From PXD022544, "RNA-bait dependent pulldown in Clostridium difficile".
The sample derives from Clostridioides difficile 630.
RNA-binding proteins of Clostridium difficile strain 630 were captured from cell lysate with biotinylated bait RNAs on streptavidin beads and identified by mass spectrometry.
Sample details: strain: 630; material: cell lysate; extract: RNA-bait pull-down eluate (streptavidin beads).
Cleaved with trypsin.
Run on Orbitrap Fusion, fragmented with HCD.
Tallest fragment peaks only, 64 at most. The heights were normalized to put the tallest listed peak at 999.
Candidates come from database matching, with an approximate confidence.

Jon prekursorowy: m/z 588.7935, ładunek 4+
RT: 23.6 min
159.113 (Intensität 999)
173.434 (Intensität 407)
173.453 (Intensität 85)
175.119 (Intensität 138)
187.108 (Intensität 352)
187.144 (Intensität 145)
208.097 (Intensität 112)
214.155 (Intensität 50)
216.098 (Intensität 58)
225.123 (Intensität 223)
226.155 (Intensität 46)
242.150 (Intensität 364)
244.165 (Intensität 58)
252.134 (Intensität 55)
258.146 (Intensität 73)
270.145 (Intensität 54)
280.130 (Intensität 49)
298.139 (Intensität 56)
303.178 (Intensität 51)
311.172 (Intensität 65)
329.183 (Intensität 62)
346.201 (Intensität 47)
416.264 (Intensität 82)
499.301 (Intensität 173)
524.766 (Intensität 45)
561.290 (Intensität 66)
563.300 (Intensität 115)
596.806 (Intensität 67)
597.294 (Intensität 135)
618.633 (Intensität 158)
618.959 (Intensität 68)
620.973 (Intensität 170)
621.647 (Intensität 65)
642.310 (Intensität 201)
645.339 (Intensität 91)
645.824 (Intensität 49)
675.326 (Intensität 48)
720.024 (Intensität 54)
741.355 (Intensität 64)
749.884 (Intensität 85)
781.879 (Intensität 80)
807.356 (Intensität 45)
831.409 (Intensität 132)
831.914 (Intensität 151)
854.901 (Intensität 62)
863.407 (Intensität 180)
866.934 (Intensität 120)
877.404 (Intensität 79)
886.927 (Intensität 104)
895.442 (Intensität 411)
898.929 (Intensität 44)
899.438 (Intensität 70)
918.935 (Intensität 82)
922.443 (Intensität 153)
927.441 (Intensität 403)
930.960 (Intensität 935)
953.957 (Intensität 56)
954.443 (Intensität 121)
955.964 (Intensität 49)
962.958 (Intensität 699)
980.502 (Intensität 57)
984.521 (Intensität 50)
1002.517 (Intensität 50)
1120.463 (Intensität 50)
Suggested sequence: LQSVAGAYWRGDENNKM(ox)LQR
Probability correct: 0.99
Calculated mass: 2351.1441 Da
Precursor error: +0.4 ppm
Explained intensity: 76%
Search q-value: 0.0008
Protein's organism: Clostridioides difficile
Peak labels:
internal SV-CO	159.113
y1	175.119
internal SV	187.108
a2	214.155
internal QS	216.098
b2-NH3	225.123
b2	242.150
internal SVA	258.146
y2	303.178
b3-H2O	311.172
b3	329.183
y5 2+	346.201
y3	416.264
y4-CH4SO	499.301
y8 2+	524.766
y4	563.300
b16 3+	597.294
y15 3+	618.633
y16 3+	642.310
y17 3+	675.326
y12-CH4SO 2+	749.884
y12 2+	781.879
y13-CH4SO 2+	831.409
y13-CH4SO 2+ isotope	831.914
y13-NH3 2+	854.901
y13 2+	863.407
y14-CH4SO 2+	866.934
b16-NH3 2+	886.927
b16 2+	895.442
y14 2+	898.929
y14 2+ isotope	899.438
y15-NH3 2+	918.935
y15 2+	927.441
y16-CH4SO 2+	930.960
y16-H2O 2+	953.957
y16-NH3 2+	954.443
y16 2+	962.958
y8-CH4SO	984.521